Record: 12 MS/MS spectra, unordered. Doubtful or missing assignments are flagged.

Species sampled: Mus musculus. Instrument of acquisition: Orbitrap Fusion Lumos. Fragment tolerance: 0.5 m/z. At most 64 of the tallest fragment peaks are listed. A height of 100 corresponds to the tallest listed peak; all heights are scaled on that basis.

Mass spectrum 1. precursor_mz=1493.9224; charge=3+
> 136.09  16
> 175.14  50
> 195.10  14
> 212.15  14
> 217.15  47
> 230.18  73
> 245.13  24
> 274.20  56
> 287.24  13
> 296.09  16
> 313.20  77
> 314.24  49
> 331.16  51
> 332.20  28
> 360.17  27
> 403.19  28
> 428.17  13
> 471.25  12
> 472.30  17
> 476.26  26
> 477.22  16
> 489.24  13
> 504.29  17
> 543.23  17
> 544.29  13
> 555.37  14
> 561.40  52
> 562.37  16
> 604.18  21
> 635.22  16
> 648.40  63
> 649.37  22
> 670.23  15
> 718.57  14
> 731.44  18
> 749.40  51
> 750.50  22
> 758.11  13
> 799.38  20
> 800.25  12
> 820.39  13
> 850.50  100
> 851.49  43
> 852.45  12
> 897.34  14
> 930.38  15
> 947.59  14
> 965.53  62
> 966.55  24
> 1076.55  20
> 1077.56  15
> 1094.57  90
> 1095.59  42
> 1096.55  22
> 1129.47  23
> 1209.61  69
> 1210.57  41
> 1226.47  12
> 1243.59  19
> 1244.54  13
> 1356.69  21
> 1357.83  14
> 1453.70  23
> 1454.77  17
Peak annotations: none made
Sequence: none found

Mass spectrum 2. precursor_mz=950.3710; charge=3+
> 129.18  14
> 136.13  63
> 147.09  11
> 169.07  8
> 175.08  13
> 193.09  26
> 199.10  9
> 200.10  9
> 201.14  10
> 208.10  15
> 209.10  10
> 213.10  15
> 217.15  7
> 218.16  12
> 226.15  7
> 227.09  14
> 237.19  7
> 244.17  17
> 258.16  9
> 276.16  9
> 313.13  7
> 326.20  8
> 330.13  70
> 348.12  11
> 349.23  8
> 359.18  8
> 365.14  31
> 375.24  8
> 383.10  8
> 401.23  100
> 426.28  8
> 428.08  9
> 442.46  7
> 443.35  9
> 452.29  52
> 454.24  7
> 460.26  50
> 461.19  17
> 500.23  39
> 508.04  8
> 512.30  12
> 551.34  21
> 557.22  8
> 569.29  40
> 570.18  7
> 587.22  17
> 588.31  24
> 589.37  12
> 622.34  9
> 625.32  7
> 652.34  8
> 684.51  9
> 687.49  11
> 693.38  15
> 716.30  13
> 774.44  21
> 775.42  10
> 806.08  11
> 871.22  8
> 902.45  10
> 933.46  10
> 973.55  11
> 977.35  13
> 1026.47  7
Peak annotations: none made
Sequence: no confident match

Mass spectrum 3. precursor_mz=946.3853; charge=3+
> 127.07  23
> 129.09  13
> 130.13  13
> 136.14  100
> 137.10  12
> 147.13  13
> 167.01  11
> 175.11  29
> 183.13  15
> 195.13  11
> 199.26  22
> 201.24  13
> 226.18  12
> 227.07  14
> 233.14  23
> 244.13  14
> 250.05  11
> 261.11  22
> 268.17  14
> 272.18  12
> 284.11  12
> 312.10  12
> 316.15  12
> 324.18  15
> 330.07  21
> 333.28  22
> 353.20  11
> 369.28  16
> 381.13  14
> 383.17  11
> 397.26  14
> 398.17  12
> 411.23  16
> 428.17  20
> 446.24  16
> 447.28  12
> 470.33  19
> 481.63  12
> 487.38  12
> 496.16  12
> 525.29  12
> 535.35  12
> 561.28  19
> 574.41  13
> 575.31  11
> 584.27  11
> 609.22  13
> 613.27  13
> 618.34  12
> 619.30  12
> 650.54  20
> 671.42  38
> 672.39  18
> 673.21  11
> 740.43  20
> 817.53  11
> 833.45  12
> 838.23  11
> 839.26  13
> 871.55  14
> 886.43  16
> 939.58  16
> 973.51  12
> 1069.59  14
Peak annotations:
175.11 → y1
333.28 → y3
446.24 → y4
574.41 → y5
671.42 → y6
381.13 → b4
525.29 → b6
886.43 → b9
316.15 → y3-NH3
740.43 → y7-H3PO4
871.55 → y8-H3PO4
1069.59 → y10-H3PO4
127.07 → a2
136.14 → imm(Y)
672.39 → y6 iso1
Sequence: GPPEGSETMPYIDES(+79.97)PTMS(+79.97)PQLSAR
Confidence: fairly confident
Other contenders: GPPEGSET(+79.97)MPYIDESPTMS(+79.97)PQLSAR (doubtful)
The site of the modification is ambiguous.
Precursor mass error: -1.2 ppm
Taxon: Mus musculus
Order not fixed by the main ion series: G1-E4, G5-S6, E7-M9, P10-S19, S23-A24

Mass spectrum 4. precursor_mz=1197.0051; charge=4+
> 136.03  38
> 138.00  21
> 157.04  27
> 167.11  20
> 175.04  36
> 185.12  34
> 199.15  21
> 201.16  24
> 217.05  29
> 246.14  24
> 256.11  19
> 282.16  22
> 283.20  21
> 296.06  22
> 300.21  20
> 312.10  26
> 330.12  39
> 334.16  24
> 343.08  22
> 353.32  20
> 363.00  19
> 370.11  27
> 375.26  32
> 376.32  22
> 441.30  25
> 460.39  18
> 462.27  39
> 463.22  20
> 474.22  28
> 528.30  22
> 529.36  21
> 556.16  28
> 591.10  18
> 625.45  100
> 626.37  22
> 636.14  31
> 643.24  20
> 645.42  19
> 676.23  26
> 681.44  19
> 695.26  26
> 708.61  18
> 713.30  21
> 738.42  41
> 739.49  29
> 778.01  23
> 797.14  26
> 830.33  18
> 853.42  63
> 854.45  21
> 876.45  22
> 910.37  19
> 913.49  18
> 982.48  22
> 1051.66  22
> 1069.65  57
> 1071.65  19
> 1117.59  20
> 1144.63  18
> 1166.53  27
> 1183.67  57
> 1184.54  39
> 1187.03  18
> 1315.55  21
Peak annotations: none made
Sequence: unknown

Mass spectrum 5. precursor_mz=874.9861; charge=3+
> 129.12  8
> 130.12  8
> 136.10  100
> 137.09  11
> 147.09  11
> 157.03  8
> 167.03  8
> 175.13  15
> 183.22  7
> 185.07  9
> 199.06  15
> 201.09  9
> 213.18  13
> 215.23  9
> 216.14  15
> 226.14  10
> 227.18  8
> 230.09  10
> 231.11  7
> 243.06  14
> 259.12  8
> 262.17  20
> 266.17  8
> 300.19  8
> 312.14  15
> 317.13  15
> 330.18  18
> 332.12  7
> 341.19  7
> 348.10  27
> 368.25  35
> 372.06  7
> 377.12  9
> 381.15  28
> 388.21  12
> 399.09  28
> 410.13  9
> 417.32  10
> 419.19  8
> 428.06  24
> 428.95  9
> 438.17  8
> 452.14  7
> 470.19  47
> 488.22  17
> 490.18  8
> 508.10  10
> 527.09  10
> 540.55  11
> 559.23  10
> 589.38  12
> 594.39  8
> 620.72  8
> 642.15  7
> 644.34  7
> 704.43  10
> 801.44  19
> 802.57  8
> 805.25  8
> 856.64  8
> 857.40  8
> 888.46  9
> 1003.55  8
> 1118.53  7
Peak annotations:
175.13 → y1
262.17 → y2
377.12 → y3
490.18 → y4
589.38 → y5
801.44 → y7
888.46 → y8
1003.55 → y9
1118.53 → y10
226.14 → b2
341.19 → b3
157.03 → y1-H2O
704.43 → y6 or b11-H3PO4^2
136.10 → imm(Y)
802.57 → y7 iso1
Sequence: KPDYS(+79.97)S(+79.97)S(+79.97)EEELDDSPDVLDSR
Confidence: tentative
Other contenders: KPDY(+79.97)S(+79.97)SS(+79.97)EEELDDSPDVLDSR (doubtful); KPDY(+79.97)S(+79.97)S(+79.97)SEEELDDSPDVLDSR (doubtful); KPDY(+79.97)SS(+79.97)S(+79.97)EEELDDSPDVLDSR (doubtful)
The site of the modification is ambiguous.
Taxon: Mus musculus

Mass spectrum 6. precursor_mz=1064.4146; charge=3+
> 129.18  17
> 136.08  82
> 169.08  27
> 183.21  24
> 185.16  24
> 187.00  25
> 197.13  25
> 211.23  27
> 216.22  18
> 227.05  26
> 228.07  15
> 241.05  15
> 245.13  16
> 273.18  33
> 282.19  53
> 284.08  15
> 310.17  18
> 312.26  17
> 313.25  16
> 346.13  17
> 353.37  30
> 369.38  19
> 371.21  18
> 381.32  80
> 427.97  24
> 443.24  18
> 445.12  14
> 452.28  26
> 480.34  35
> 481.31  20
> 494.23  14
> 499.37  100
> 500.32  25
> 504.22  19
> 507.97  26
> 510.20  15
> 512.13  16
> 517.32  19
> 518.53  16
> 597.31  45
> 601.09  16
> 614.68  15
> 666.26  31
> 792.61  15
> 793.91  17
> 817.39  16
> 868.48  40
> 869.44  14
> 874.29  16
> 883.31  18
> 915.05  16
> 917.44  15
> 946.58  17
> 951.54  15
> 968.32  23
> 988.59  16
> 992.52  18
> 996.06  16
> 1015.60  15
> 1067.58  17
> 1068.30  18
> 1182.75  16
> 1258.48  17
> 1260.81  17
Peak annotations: none made
Sequence: unidentified

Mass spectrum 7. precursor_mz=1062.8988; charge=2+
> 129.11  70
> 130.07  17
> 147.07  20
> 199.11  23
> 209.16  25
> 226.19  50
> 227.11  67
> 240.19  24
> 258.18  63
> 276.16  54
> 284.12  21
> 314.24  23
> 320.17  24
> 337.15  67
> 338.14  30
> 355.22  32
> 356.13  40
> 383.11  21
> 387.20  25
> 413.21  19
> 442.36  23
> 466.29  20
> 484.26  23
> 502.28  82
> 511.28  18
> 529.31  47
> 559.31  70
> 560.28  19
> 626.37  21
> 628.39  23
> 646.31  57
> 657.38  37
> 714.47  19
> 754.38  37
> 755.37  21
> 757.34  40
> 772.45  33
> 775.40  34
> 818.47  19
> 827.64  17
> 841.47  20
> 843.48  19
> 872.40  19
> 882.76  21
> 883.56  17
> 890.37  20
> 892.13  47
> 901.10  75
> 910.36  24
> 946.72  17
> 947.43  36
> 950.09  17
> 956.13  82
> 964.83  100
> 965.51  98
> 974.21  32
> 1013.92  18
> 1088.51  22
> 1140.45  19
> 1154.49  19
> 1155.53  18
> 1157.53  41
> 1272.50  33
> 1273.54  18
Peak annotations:
147.07 → y1
276.16 → y2
502.28 → y4
559.31 → y5
646.31 → y6
775.40 → y7
890.37 → y8
226.19 → b2
355.22 → b3
442.36 → b4
529.31 → b5
657.38 → b6
772.45 → b7
129.11 → y1-H2O
387.20 → y3-H2O
484.26 → y4-H2O
872.40 → y8-H2O
1088.51 → y10-H3PO4
209.16 → b2-NH3
337.15 → b3-H2O
511.28 → b5-H2O
754.38 → b7-H2O
841.47 → b8-H3PO4
628.39 → y11-H3PO4^2 or y6-H2O
1013.92 → precursor-H3PO4^2
560.28 → y5 iso1
Sequence: KPESSKDS(+79.97)S(+79.97)EDESGPEEK
Confidence: leaning
Other contenders: KPESS(+79.97)KDSS(+79.97)EDESGPEEK (doubtful)
The site of the modification is ambiguous.
Taxon: Mus musculus

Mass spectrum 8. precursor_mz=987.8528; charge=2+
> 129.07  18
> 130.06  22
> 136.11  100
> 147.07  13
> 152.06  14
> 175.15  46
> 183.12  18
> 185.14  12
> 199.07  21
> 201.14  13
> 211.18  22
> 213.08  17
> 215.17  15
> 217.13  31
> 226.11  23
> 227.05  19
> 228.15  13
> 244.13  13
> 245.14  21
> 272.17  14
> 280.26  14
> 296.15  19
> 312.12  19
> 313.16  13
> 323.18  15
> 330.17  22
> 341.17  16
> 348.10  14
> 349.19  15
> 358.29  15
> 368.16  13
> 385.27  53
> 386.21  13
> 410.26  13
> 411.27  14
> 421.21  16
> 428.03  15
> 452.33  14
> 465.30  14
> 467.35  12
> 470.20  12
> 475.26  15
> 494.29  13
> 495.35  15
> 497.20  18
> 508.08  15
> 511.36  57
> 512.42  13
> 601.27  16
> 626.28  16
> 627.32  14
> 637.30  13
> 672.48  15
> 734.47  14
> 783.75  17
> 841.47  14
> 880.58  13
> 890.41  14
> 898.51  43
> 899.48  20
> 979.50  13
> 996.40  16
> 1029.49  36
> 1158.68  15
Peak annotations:
175.15 → y1
385.27 → y3
470.20 → y8^2
996.40 → y9
672.48 → y12^2
211.18 → b2
368.16 → y3-NH3
511.36 → y5-H3PO4
626.28 → y6-H3PO4
841.47 → y8-H3PO4
898.51 → y9-H3PO4
1029.49 → y10-H3PO4
1158.68 → y11-H3PO4
280.26 → b3-H3PO4
183.12 → a2
386.21 → y3 iso1
512.42 → y5-H3PO4 iso1
899.48 → y9-H3PO4 iso1
Sequence: LPS(+79.97)S(+79.97)SSEMGSQDGS(+79.97)PLR
Confidence: doubtful
Other contenders: LPS(+79.97)SS(+79.97)SEMGSQDGS(+79.97)PLR (doubtful); LPS(+79.97)SSS(+79.97)EMGSQDGS(+79.97)PLR (doubtful); LPSS(+79.97)S(+79.97)SEMGSQDGS(+79.97)PLR (doubtful)
The site of the modification is ambiguous.
Taxon: Mus musculus

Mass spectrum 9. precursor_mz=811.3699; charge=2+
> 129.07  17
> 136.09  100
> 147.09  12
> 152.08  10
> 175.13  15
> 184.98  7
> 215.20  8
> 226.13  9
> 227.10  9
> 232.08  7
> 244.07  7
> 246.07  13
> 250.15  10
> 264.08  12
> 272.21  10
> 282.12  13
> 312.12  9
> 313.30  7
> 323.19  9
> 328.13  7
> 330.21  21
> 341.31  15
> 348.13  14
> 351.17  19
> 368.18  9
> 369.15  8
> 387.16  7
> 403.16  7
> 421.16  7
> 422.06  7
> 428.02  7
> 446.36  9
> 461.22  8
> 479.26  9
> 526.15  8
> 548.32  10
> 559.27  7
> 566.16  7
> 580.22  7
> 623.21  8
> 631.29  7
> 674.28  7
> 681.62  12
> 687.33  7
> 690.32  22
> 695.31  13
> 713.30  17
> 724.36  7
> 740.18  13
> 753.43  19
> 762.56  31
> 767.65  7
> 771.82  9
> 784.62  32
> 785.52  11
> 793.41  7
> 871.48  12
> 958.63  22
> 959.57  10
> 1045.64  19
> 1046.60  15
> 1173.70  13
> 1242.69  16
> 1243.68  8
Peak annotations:
175.13 → y1
232.08 → y2
446.36 → y4
687.33 → y7
784.62 → y8
871.48 → y9
958.63 → y10
1045.64 → y11
1173.70 → y12
282.12 → b3
724.36 → b15^2
215.20 → y2-NH3
328.13 → y3-NH3
767.65 → y8-NH3
1242.69 → y13-H3PO4
264.08 → b3-H2O
351.17 → b4-H3PO4
479.26 → b5-H3PO4
566.16 → b6-H3PO4
421.16 → a4
762.56 → precursor-H3PO4^2
785.52 → y8 iso1
959.57 → y10 iso1
1046.60 → y11 iso1
1243.68 → y13-H3PO4 iso1
Sequence: GSHS(+79.97)QSSSPGALTLGR
Confidence: tentative
Other contenders: GSHSQS(+79.97)SSPGALTLGR (doubtful)
The site of the modification is ambiguous.
Taxon: Mus musculus

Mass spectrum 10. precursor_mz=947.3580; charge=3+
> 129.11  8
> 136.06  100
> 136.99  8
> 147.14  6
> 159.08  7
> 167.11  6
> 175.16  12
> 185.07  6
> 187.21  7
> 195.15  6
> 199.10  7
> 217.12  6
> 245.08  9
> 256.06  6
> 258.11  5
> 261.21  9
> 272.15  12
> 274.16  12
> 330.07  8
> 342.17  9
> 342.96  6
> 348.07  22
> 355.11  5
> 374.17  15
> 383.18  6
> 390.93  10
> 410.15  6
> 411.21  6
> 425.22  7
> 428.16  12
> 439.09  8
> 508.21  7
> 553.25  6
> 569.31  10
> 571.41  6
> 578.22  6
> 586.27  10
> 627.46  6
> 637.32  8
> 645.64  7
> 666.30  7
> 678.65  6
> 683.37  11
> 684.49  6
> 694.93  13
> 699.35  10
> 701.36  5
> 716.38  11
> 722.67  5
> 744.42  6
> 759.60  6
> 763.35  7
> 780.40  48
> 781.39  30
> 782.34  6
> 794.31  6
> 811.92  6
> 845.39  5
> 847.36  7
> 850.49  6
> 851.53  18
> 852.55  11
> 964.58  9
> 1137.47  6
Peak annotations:
175.16 → y1
374.17 → y3
245.08 → y4^2
586.27 → y5
683.37 → y6
342.17 → y6^2
780.40 → y7
390.93 → y7^2
851.53 → y8
964.58 → y9
678.65 → b10^2
569.31 → y5-NH3
666.30 → y6-NH3
763.35 → y7-NH3
136.06 → imm(Y)
684.49 → y6 iso1
781.39 → y7 iso1
852.55 → y8 iso1
Sequence: WES(+79.97)HGESS(+79.97)S(+79.97)ELDEYLAPPPDAQR
Confidence: doubtful
Other contenders: WES(+79.97)HGES(+79.97)S(+79.97)SELDEYLAPPPDAQR (doubtful); WES(+79.97)HGES(+79.97)SS(+79.97)ELDEYLAPPPDAQR (doubtful); WESHGES(+79.97)S(+79.97)S(+79.97)ELDEYLAPPPDAQR (doubtful)
The site of the modification is ambiguous.

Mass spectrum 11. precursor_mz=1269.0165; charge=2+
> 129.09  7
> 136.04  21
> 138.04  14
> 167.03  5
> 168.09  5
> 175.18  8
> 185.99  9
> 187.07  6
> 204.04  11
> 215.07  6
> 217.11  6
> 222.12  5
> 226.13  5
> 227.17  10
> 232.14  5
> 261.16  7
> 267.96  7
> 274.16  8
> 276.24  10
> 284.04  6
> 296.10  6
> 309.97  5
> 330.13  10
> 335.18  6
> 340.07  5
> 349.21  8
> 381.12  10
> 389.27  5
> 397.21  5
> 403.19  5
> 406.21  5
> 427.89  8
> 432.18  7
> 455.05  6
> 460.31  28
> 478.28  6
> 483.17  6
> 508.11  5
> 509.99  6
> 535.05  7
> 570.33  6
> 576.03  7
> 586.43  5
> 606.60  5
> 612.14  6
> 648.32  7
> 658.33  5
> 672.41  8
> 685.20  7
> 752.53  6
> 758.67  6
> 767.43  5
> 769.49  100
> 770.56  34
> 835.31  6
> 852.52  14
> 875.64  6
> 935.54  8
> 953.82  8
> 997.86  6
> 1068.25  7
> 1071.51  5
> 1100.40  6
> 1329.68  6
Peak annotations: none made
Sequence: no peptide assigned

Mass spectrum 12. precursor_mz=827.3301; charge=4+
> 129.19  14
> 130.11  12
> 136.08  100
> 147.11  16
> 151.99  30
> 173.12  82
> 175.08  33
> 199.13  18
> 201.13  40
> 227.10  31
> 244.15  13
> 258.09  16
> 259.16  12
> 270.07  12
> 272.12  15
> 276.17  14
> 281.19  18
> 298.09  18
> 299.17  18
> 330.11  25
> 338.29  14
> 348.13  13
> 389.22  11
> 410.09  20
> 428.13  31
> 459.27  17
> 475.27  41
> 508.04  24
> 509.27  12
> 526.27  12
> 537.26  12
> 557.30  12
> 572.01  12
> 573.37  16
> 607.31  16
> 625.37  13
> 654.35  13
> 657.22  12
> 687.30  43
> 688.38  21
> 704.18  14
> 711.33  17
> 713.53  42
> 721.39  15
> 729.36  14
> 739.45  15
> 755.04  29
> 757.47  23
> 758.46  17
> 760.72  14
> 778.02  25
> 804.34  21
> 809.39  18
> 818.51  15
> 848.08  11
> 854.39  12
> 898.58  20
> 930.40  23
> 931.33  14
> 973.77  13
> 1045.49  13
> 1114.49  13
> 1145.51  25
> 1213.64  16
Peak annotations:
175.08 → y1
338.29 → y2
475.27 → y3
687.30 → y5
930.40 → y7
1045.49 → y8
201.13 → b2
330.11 → b3
459.27 → b4
757.47 → b7
854.39 → b8
1114.49 → y9-H3PO4
173.12 → a2
729.36 → a7
713.53 → y12-H3PO4^2 or y11^2
136.08 → imm(Y)
688.38 → y5 iso1
931.33 → y7 iso1
Sequence: TVEEPSNPEASSSTSVT(+79.97)PDVS(+79.97)DNEPDHYR
Confidence: tentative
Other contenders: TVEEPSNPEASSSTS(+79.97)VTPDVS(+79.97)DNEPDHYR (doubtful); TVEEPSNPEASSS(+79.97)TSVTPDVS(+79.97)DNEPDHYR (doubtful); TVEEPSNPEASS(+79.97)STSVTPDVS(+79.97)DNEPDHYR (doubtful)
The site of the modification is ambiguous.